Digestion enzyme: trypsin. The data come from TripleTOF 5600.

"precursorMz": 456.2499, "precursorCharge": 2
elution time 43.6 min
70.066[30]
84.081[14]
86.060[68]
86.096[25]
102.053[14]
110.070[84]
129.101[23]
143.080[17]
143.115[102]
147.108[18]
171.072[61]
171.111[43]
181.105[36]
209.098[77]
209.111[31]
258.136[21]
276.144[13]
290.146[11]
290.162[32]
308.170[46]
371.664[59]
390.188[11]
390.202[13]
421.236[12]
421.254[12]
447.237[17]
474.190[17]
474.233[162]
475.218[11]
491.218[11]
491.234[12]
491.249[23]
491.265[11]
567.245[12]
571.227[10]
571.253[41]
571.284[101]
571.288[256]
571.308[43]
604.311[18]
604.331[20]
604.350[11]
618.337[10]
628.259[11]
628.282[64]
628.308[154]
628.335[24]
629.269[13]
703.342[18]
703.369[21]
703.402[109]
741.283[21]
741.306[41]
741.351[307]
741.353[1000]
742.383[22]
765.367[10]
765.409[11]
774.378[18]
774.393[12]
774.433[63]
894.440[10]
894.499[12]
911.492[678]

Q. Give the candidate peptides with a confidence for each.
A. HAVITNEK
Conf.: secure

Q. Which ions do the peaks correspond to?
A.
parent	911.49
y4-NH3	474.23
y6	703.40
Imm-H	110.07
b2	209.10
y7	774.43
b3	308.17
a2	181.11
b3-H2O	290.16
Imm-L/I	86.10
y4	491.25
y1-H2O	129.10
y2-H2O	258.14
y5	604.33
y1	147.11
parent-H2O++	447.24
Imm-K-NH3	84.08
Imm-E	102.05
y3	390.20
y2	276.14
b4	421.25
b7	765.41
b6-H2O	618.34

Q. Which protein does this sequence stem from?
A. Iron-containing alcohol dehydrogenase (Lreu_0030, A5VHI2, Limosilactobacillus reuteri), residues 152 to 159.